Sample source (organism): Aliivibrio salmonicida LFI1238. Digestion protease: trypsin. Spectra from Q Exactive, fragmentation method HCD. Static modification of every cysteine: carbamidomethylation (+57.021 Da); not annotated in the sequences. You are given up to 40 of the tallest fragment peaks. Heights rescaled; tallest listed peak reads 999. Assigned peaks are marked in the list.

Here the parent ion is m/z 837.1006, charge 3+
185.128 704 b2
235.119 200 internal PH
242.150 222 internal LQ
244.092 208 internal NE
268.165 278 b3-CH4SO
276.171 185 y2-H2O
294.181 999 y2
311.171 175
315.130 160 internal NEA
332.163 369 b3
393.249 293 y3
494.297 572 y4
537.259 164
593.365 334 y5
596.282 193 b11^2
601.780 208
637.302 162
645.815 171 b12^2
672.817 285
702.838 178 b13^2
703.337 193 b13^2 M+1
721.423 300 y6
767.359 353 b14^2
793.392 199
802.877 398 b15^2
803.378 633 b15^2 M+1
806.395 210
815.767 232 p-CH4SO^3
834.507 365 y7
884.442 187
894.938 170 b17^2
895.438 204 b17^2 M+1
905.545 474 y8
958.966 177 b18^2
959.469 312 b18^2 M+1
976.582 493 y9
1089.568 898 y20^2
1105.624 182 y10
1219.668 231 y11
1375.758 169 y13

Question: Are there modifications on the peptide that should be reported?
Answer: Yes, this peptide has oxidation on M3.

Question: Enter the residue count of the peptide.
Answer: Residues: 23.

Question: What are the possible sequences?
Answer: IAM[Oxidation]PHARPEDGVNEAALQVTVFK
ID confidence: 0.99
Alternative assignments: -

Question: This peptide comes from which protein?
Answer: Phosphotransferase enzyme II, A component (VSAL_II0825, B6ES93), residues 64 to 86.

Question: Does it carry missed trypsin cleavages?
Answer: There are none.